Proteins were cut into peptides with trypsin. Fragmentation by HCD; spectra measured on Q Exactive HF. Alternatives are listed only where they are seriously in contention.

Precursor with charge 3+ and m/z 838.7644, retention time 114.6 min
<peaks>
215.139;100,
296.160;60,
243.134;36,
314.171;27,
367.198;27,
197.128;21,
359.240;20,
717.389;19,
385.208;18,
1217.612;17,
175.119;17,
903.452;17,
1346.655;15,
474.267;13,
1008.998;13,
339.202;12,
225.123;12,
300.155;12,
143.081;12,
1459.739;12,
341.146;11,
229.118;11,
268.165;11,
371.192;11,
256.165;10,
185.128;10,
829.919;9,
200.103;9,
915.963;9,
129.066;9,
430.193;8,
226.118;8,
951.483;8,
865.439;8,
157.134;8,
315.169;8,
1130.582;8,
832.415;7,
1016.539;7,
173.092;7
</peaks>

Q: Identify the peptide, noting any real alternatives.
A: EIAALDATAAQLESNIADKDDALR
ID confidence: very strong

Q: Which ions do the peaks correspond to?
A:
143.081 internal AA
157.134 internal IA-CO
173.092 internal AT
175.119 y(1)
185.128 internal IA
200.103 internal AQ
215.139 a(2)
225.123 b(2)-H2O
229.118 internal LD
243.134 b(2)
256.165 internal IAA
296.160 b(3)-H2O
300.155 internal ALD
314.171 b(3)
359.240 y(3)
367.198 b(4)-H2O
371.192 internal QLE
385.208 b(4)
430.193 internal ADKD
474.267 y(4)
717.389 y(6)
829.919 y(15)²⁺
832.415 y(7)
865.439 y(16)²⁺
903.452 y(8)
915.963 y(17)²⁺
951.483 y(18)²⁺
1008.998 y(19)²⁺
1016.539 y(9)
1130.582 y(10)
1217.612 y(11)
1346.655 y(12)
1459.739 y(13)

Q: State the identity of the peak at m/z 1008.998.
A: Peak m/z 1008.998 -> y(19)²⁺: the last 19 residues (DATAAQLESNIADKDDALR), charge 2+.

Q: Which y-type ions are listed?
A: y1, y3, y4, y6, y7, y8, y9, y10, y11, y12, y13, y15, y16, y17, y18 and y19.